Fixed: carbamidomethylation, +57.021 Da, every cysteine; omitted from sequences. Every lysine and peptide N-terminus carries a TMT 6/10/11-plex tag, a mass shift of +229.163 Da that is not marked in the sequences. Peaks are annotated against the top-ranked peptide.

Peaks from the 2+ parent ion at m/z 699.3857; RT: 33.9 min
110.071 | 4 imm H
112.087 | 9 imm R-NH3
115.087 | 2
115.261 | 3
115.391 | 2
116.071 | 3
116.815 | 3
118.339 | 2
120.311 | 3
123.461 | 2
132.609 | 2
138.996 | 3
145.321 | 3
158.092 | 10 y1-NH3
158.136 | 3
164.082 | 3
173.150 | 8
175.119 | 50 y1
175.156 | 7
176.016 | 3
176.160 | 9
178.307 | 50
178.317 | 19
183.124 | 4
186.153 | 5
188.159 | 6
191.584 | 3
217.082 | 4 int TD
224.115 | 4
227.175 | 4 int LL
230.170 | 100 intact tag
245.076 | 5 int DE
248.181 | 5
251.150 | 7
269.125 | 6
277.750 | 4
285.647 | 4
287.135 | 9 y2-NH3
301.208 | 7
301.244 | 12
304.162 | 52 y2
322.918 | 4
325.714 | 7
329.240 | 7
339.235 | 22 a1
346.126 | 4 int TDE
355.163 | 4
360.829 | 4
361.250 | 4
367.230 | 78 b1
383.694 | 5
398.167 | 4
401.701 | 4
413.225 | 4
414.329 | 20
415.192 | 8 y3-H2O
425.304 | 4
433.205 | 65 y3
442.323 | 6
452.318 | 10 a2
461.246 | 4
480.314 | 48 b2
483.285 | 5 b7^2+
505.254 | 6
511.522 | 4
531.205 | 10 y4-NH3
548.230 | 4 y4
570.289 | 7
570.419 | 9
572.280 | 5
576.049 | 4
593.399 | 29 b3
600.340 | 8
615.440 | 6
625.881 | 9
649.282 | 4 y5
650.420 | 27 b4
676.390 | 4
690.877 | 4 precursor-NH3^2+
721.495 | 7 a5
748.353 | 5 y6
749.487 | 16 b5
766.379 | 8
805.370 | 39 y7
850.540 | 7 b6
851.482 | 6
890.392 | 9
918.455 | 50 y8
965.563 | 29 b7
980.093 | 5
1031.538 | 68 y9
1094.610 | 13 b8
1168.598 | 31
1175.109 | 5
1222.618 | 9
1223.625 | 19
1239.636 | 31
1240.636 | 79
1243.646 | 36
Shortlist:
- HLLGVTDEER - high, 99%
Elemental formula: C57[13C]4H101N16[15N]O20; Share of listed intensity explained: 58%; Bonds covered: 9 of 9; Precursor neutral mass: 1396.757 Da

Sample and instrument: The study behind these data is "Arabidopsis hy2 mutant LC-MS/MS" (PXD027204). Sample source (organism): Arabidopsis thaliana. Recorded for this sample: strain: Col-4; material: seedlings; genotype: wild type; medium: half-strength Murashige and Skoog, 1% sucrose, agar; fraction: 5. The protease used was trypsin. Spectra were recorded on Orbitrap Fusion Lumos using HCD fragmentation.